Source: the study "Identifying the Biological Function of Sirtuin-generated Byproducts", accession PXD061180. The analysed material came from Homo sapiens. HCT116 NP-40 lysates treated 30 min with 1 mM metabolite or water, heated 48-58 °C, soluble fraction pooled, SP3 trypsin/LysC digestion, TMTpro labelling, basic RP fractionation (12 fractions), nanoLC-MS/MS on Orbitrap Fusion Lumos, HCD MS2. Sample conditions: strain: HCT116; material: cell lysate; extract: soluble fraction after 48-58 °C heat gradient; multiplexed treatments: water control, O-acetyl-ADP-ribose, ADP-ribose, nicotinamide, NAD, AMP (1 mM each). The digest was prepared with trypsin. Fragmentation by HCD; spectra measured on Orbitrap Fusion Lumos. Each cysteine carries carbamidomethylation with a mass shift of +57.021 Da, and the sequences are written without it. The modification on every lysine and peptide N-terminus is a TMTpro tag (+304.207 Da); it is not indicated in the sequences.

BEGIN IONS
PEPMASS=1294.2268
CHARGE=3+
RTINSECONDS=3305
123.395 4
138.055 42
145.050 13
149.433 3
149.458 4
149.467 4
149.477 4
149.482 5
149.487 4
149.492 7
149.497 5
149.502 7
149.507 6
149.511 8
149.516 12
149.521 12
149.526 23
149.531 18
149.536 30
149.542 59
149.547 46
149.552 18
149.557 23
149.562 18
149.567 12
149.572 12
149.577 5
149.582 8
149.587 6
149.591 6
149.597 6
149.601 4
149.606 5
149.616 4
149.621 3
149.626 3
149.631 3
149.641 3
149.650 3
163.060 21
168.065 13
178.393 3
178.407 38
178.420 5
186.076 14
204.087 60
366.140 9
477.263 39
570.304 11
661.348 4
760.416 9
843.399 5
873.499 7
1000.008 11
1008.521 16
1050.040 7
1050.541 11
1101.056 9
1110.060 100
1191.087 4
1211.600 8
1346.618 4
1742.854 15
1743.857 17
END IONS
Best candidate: GDPSVISVN[+1864.6342]GTDFTFR
Match confidence: 0.90
PTMs: an N-glycan of composition HexNAc2Hex9 on N9
Precursor mass error: -1.0 ppm
Intensity explained: 38%
Source protein: Cell surface hyaluronidase CEMIP2 (CEMIP2, Q9UHN6)
Residues: 1226-1241
Protein's organism: Homo sapiens
Residues the ladder does not order: G1-D2, P3-S4, S7-N9, G10-D12, F13-R16
Interpreted peaks: 570.304 y4, 843.399 y7, 477.263 b2, 661.348 b4, 760.416 b5, 873.499 b6, 138.055 HexNAc fragment oxonium, 168.065 HexNAc-2H2O oxonium, 186.076 HexNAc-H2O oxonium, 204.087 HexNAc oxonium, 366.140 HexHexNAc oxonium, 1008.521 Y0(2+), 1110.060 Y1(2+), 1211.600 Y2(2+)